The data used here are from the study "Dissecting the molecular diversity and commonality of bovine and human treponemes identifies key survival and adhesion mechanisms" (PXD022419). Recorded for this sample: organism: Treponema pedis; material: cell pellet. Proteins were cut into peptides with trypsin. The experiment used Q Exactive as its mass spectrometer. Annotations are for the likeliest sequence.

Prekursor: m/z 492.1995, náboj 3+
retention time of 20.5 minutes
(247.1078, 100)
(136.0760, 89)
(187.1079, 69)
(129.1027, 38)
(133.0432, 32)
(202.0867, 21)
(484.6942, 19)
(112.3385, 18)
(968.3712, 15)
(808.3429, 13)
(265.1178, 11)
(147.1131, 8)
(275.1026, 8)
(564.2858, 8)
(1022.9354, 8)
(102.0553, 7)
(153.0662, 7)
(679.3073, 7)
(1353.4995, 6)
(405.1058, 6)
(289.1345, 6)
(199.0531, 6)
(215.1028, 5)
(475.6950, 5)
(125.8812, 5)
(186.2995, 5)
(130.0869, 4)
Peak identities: {"147.1131": "y1", "564.2858": "y4", "679.3073": "y5", "808.3429": "y6", "968.3712": "y7", "484.6942": "y7++", "129.1027": "y1-H2O", "130.0869": "y1-NH3", "475.6950": "y7-H2O++", "275.1026": "b2-H2O", "102.0553": "a1", "265.1178": "a2", "405.1058": "int(C(+57.02)ED)", "133.0432": "imm C(cam)", "136.0760": "imm Y"}
Sequence: EYDVC(+57.02)EDC(+57.02)KEK
Assignment confidence: 99%
Close rivals: none close
Precursor mass error: +1.0 ppm
Matched intensity: 51%
Bond coverage: 5 of 10
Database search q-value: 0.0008
Source protein: Uncharacterized protein (TPE_1434, S6A8J3)
Residues: 27-37
Measured neutral mass: 1473.577 Da